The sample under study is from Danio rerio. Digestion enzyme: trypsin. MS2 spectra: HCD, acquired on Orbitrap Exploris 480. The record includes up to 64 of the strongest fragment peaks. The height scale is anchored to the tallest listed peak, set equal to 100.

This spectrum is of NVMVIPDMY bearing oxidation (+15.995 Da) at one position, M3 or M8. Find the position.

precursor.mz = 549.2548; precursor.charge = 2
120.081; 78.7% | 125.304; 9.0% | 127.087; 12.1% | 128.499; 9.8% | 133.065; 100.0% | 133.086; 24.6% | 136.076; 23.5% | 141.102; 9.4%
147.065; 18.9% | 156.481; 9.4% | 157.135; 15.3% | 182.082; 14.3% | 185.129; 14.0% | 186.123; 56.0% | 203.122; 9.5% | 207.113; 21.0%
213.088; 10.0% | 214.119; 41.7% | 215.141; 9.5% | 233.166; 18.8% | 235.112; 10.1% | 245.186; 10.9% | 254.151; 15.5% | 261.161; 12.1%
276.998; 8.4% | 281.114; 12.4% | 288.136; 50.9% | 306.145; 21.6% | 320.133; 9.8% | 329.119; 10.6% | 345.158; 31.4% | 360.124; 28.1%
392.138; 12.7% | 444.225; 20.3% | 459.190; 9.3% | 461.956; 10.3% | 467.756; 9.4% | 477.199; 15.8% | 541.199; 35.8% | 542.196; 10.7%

Localization to M8 is in line with b(3) at 345.158, b(4) at 444.225 and y(4) at 541.199; localization to M3 is not. The answer is M8, corresponding to NVMVIPDM[+15.9949]Y.

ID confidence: very strong
Annotation:
- 182.082: y(1)
- 329.119: y(2)
- 541.199: y(4)
- 214.119: b(2)
- 345.158: b(3)
- 444.225: b(4)
- 477.199: y(4)-64
- 186.123: a(2)
- 360.124: int PDM[+15.9949]
- 136.076: immonium Y